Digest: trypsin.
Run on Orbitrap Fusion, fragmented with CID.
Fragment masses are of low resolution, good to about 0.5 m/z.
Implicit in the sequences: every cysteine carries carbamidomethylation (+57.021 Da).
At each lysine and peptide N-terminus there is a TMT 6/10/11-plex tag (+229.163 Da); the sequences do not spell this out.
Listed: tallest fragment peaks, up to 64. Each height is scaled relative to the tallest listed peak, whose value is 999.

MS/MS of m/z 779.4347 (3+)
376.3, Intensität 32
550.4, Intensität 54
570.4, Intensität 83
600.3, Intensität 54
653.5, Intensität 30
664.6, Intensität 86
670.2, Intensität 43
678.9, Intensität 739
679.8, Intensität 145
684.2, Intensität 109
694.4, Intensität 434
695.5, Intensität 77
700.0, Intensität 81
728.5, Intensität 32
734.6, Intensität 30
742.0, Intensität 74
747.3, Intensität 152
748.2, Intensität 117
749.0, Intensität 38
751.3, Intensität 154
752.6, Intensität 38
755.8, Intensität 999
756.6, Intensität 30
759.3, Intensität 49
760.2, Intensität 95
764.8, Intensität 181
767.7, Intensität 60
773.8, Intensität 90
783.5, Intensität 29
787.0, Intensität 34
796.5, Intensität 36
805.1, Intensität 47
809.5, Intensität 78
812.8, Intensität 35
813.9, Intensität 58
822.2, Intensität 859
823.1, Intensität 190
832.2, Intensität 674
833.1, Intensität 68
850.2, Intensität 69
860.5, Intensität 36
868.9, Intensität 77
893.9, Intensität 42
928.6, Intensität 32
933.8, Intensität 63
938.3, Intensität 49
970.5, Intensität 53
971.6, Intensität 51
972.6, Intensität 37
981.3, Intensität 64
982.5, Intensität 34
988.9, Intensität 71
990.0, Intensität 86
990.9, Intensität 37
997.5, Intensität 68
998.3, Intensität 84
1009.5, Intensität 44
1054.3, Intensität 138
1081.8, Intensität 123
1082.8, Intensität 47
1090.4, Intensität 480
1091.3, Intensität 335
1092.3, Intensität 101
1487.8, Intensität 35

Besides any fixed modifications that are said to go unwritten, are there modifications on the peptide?
No.

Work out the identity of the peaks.
m/z 376.3: y1
m/z 550.4: y3
m/z 694.4: y5
m/z 809.5: y6
m/z 1009.5: y8
m/z 684.2: y9++
m/z 805.1: y11++
m/z 933.8: y13++
m/z 997.5: y14++
m/z 600.3: b3
m/z 728.5: b4
m/z 970.5: b6
m/z 664.6: b7++
m/z 700.0: b8++
m/z 764.8: b9++
m/z 822.2: b10++
m/z 893.9: b12++
m/z 981.3: b14++
m/z 755.8: b9-H2O++ or b9-NH3++
m/z 773.8: precursor-H2O+++
m/z 695.5: y5 isotope

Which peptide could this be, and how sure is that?
LQEQLEKAEDGSSSK (confidence 99%)

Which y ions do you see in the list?
y1, y3, y5, y6, y8, y9, y11, y13 and y14.